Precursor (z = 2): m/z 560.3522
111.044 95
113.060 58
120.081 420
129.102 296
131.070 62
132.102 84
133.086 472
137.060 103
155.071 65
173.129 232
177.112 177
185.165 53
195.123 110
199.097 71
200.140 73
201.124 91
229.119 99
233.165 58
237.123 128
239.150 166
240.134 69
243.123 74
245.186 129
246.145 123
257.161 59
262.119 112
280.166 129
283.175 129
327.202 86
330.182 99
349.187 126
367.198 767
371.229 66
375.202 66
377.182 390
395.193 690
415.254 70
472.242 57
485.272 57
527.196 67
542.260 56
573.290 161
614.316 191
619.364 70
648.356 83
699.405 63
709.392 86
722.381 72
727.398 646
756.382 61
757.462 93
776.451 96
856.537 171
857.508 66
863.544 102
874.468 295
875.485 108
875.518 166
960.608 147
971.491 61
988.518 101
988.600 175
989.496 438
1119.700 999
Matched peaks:
1119.700	parent
120.081	imm. F
988.600	b8
239.150	b2-H2O
875.518	b7
960.608	a8
245.186	y2
863.544	y7
776.451	b6
132.102	y1
648.356	b5
240.134	b2-NH3
857.508	b7-H2O
257.161	b2
ID: KQFLMKVLI (confidence 0.90)
Calculated mass: 1118.6886 Da
Precursor mass error: +1.1 ppm
Matched intensity: 26%
Backbone bonds with an ion: 5 of 8
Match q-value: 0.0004
Species: Homo sapiens
Neutral mass: 1118.690 Da
Order not shown by the fragments: K1-Q2, F3-M5

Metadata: Sample: Homo sapiens. The analysis was done without digesting the sample with a protease. Measurements were performed with Orbitrap Ascend as the instrument.